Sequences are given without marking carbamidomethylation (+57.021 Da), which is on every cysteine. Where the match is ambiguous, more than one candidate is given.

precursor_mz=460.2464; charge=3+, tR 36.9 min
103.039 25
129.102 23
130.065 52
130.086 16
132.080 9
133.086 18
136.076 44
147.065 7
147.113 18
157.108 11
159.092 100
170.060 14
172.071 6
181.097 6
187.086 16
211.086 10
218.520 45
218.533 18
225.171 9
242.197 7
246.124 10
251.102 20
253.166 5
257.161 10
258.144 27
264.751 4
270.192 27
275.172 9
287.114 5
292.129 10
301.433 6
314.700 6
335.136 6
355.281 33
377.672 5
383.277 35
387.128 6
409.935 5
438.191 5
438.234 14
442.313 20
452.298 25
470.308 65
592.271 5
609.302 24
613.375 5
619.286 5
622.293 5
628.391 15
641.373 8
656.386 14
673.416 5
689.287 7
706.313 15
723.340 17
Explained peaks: {"y1": 147.11, "y2": 275.17, "y3": 438.23, "y5": 609.30, "y6": 723.34, "b2": 270.19, "b3": 383.28, "b4": 470.31, "b5": 656.39, "y1-H2O": 129.10, "y1-NH3": 130.09, "y2-H2O": 257.16, "y2-NH3": 258.14, "y5-NH3": 592.27, "y6-NH3": 706.31, "b2-NH3": 253.17, "b4-H2O": 452.30, "a2": 242.20, "a3": 355.28, "a4": 442.31, "a5": 628.39, "int. NG": 172.07, "int. YQ": 292.13, "int. GNY": 335.14, "immonium Y": 136.08, "immonium W": 159.09}
Candidates:
#1 RLISWNGNYQK - confident, 99%
Formula: C62H95N19O17 | Intensity explained: 63% | Bonds covered: 8 of 10 | Protein match: Echinoderm microtubule-associated protein-like 1 (Eml1, Q05BC3) | Residues: 482-492 | Precursor neutral mass: 1377.717 Da

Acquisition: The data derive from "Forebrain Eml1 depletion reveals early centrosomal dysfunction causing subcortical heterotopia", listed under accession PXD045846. Organism: Mus musculus. Conditions of this sample: strain: Neuro2A; material: cells; genotype: BioID-EML1 wild type; treatment: biotin; dose: 0.05 mM; extract: streptavidin pull-down of biotinylated proteins. The peptides result from digestion with trypsin. Acquisition details: instrument Q Exactive, fragmentation HCD.